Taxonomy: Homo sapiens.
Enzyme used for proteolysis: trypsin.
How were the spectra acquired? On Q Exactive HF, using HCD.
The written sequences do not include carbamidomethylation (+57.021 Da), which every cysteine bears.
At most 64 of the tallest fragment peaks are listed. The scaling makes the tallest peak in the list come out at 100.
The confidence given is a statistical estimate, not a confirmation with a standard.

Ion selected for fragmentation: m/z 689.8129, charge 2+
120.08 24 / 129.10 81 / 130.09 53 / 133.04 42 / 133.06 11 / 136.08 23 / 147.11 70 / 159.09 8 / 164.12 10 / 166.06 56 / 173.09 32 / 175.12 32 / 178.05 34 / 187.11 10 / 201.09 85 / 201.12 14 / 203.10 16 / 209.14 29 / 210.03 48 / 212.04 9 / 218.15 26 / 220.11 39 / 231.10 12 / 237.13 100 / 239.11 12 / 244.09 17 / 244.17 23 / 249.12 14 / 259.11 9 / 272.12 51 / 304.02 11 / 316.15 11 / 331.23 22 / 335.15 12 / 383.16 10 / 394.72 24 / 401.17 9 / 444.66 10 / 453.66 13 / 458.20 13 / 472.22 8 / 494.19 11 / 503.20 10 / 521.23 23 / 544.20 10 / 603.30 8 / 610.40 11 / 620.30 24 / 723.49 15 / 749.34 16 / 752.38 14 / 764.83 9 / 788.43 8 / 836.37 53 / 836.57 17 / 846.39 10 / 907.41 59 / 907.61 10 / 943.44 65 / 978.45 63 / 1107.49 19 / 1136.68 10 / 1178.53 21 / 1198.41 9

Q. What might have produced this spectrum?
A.
  AEAEAASEVWCR, probable

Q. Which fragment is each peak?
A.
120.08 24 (none) / 129.10 81 (none) / 130.09 53 (none) / 133.04 42 (immonium C(cam)) / 133.06 11 (none) / 136.08 23 (none) / 147.11 70 (none) / 159.09 8 (immonium W) / 164.12 10 (none) / 166.06 56 (none) / 173.09 32 (a2) / 175.12 32 (y1) / 178.05 34 (none) / 187.11 10 (none) / 201.09 85 (b2) / 201.12 14 (none) / 203.10 16 (none) / 209.14 29 (none) / 210.03 48 (none) / 212.04 9 (none) / 218.15 26 (none) / 220.11 39 (none) / 231.10 12 (none) / 237.13 100 (none) / 239.11 12 (none) / 244.09 17 (none) / 244.17 23 (none) / 249.12 14 (none) / 259.11 9 (none) / 272.12 51 (b3) / 304.02 11 (none) / 316.15 11 (internal-SEV) / 331.23 22 (none) / 335.15 12 (y2) / 383.16 10 (b4-H2O) / 394.72 24 (none) / 401.17 9 (b4) / 444.66 10 (none) / 453.66 13 (none) / 458.20 13 (none) / 472.22 8 (none) / 494.19 11 (none) / 503.20 10 (none) / 521.23 23 (y3) / 544.20 10 (none) / 603.30 8 (none) / 610.40 11 (none) / 620.30 24 (y4) / 723.49 15 (none) / 749.34 16 (y5) / 752.38 14 (none) / 764.83 9 (none) / 788.43 8 (none) / 836.37 53 (y6) / 836.57 17 (none) / 846.39 10 (none) / 907.41 59 (y7) / 907.61 10 (none) / 943.44 65 (none) / 978.45 63 (y8) / 1107.49 19 (y9) / 1136.68 10 (none) / 1178.53 21 (y10) / 1198.41 9 (none)

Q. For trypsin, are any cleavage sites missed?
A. None present.

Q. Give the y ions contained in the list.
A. y1, y2, y3, y4, y5, y6, y7, y8, y9 and y10.